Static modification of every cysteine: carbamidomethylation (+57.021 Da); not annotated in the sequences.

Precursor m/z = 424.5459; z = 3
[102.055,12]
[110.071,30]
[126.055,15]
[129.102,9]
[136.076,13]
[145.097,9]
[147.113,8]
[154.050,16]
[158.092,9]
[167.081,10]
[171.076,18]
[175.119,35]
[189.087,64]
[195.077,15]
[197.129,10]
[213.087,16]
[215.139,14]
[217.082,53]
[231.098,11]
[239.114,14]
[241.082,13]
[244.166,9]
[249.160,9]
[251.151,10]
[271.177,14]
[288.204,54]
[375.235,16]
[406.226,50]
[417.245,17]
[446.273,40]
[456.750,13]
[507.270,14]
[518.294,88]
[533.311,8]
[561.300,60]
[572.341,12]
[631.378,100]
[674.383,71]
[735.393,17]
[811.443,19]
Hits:
  EETTHLDASLR [very high]
Formula: C52H86N16O21
Monoisotopic mass: 1270.6153 Da
Mass error: +0.4 ppm
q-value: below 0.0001
Species: Toxoplasma gondii
Order not shown by the fragments: none
Fragment annotation: y6 674.38 | y5 561.30 | y2 288.20 | y7(2+) 406.23 | y4 446.27 | y1 175.12 | immonium H 110.07 | y7 811.44 | y3 375.24 | internal-TH 239.11 | y2-NH3 271.18 | y9(2+) 507.27 | y8(2+) 456.75 | b2-H2O 241.08 | a1 102.06 | a2 231.10 | internal-HL 251.15 | y1-NH3 158.09

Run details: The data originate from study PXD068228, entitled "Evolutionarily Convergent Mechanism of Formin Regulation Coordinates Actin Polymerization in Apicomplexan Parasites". Origin (species): Toxoplasma gondii ME49. Experimental condition: strain: ME49; extract: in-gel tryptic digest. The proteins were cleaved with trypsin. The measurements were made on Orbitrap Eclipse.